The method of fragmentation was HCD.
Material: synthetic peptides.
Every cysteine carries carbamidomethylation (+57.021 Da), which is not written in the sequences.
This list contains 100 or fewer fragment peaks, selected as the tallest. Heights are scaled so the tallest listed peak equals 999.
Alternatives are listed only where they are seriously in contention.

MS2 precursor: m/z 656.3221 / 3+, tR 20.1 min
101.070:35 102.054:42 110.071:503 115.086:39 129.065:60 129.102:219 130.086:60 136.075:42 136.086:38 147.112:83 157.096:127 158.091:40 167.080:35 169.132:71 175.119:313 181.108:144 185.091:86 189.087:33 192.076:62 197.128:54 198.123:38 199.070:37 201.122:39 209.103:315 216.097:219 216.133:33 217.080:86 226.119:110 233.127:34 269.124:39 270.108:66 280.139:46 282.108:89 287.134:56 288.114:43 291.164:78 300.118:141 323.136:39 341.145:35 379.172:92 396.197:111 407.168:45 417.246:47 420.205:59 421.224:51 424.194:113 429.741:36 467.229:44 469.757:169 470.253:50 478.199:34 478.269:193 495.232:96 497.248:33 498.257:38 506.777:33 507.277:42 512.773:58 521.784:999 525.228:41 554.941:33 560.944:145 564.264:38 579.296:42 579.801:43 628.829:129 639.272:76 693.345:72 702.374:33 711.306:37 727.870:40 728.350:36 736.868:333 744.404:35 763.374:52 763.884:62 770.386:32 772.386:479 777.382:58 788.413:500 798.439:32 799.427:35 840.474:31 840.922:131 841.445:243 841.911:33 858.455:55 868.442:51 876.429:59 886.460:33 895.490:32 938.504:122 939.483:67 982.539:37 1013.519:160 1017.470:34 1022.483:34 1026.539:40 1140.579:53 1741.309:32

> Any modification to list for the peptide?
Nope.

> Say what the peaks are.
102.054 = immonium E, 110.071 = immonium H, 157.096 = internal SP-CO, 158.091 = y1-NH3, 167.080 = internal SP-H2O, 175.119 = y1, 181.108 = internal AH-CO, 185.091 = internal SP, 189.087 = internal ST, 199.070 = b2-NH3, 209.103 = internal AH, 216.097 = b2, 217.080 = internal SE, 269.124 = b3-H2O, 270.108 = b3-NH3, 280.139 = internal AHA, 282.108 = internal DSP-H2O, 287.134 = b3, 300.118 = internal DSP, 396.197 = a4, 407.168 = b4-NH3, 417.246 = y3, 421.224 = y7-NH3²⁺, 424.194 = b4, 429.741 = y7²⁺, 469.757 = y8-NH3²⁺, 478.199 = b5-NH3, 478.269 = y8²⁺, 495.232 = b5, 512.773 = y9-H2O²⁺, 521.784 = y9²⁺, 560.944 = y15³⁺, 579.296 = y10²⁺, 579.801 = y10²⁺ iso1, 628.829 = y11²⁺, 693.345 = y12²⁺, 711.306 = b7, 727.870 = y13-H2O²⁺, 728.350 = y13-NH3²⁺, 736.868 = y13²⁺, 744.404 = y6-NH3, 763.374 = y14-H2O²⁺, 763.884 = y14-NH3²⁺, 772.386 = y14²⁺, 840.474 = y7-H2O, 840.922 = y15²⁺, 841.445 = y7-NH3, 876.429 = y16²⁺, 938.504 = y8-NH3, 1140.579 = y10-NH3

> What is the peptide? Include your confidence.
TNAHASEVDSPPSTRIER (prob. 99%)